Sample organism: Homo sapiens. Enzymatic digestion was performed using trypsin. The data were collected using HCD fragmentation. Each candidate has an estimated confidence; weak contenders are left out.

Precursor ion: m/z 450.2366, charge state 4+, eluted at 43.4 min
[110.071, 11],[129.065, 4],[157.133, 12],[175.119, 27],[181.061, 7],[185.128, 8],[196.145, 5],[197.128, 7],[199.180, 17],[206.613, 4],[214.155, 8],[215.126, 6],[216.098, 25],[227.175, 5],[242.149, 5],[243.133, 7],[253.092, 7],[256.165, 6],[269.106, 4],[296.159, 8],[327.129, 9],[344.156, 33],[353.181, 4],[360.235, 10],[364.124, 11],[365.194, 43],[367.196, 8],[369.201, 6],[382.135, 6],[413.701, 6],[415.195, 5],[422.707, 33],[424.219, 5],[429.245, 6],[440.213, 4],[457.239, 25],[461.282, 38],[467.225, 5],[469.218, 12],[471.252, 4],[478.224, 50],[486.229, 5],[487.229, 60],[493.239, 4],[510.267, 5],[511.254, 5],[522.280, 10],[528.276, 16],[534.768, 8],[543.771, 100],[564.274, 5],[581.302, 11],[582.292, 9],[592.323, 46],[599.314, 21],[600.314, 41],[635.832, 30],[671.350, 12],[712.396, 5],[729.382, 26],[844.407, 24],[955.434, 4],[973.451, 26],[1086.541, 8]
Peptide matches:
1. SQQIAALIEDHMTGKR	99%
Modified residues: none; Formula: C75H128N24O25S; Bond coverage: 13 of 15; Organism: Homo sapiens; Observed mass: 1796.917 Da; Order not fixed by the main ion series: S1-Q2, G14-K15
Peak labels: immonium H = 110.071, internal-IA-CO = 157.133, y1 = 175.119, internal-IA = 185.128, internal-LI-CO = 199.180, internal-QI-CO = 214.155, b2 = 216.098, internal-LI = 227.175, internal-QI = 242.149, internal-IE = 243.133, internal-DH = 253.092, internal-IAA = 256.165, internal-HM = 269.106, b3-NH3 = 327.129, b3 = 344.156, y3 = 360.235, internal-EDH-H2O = 364.124, y6++ = 365.194, internal-EDH = 382.135, y7-H2O++ = 413.701, y7++ = 422.707, y11+++ = 424.219, a4 = 429.245, b4-NH3 = 440.213, b4 = 457.239, y4 = 461.282, y8-H2O++ = 478.224, y8++ = 487.229, b5-H2O = 510.267, b5-NH3 = 511.254, b5 = 528.276, y9-H2O++ = 534.768, y9++ = 543.771, b6-H2O = 581.302, b6-NH3 = 582.292, y5 = 592.323, b6 = 599.314, y10++ = 600.314, y11++ = 635.832, y12++ = 671.350, b7 = 712.396, y6 = 729.382, y7 = 844.407, y8-H2O = 955.434, y8 = 973.451, y9 = 1086.541